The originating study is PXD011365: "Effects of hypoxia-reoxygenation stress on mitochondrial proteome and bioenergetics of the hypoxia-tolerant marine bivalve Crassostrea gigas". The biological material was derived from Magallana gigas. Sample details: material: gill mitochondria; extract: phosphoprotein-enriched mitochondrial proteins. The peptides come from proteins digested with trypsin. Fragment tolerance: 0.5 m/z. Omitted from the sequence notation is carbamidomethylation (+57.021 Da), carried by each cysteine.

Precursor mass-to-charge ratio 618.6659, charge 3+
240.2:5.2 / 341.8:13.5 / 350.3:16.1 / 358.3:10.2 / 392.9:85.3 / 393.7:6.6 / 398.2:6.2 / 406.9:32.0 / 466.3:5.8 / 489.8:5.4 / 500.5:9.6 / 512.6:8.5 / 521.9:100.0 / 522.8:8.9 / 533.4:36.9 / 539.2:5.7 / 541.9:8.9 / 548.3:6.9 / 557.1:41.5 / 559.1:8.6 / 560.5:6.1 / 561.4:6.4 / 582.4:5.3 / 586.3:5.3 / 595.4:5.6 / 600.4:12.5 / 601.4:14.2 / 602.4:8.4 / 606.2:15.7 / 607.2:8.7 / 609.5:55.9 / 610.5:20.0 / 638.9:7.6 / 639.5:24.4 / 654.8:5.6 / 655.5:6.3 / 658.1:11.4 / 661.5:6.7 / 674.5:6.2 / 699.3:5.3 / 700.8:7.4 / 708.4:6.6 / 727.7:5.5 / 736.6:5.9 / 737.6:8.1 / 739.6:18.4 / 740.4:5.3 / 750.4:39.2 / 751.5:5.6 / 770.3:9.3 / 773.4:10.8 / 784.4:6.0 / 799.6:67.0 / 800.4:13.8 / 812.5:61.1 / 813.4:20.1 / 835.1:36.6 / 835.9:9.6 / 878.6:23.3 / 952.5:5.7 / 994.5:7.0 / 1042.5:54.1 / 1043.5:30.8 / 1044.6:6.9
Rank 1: TEEKNPLPDATVIGLEK
How sure: 90%
Elemental formula: C81H136N20O29; Explained intensity: 33%; Protein match: Thymosin beta-4 (CGI_10009700, K1QM61); Position in protein: 214-230; Protein's organism: Magallana gigas
Fragment matches:
350.3,b6^2+
406.9,b7^2+ or y8-H2O^2+
521.9,y10^2+
541.9,y15^3+
548.3,b10^2+
559.1,y5
639.5,b12-H2O^2+
658.1,y6
699.3,b6
784.4,a7
812.5,y15^2+ or b7
1042.5,y10
1043.5,y10 isotope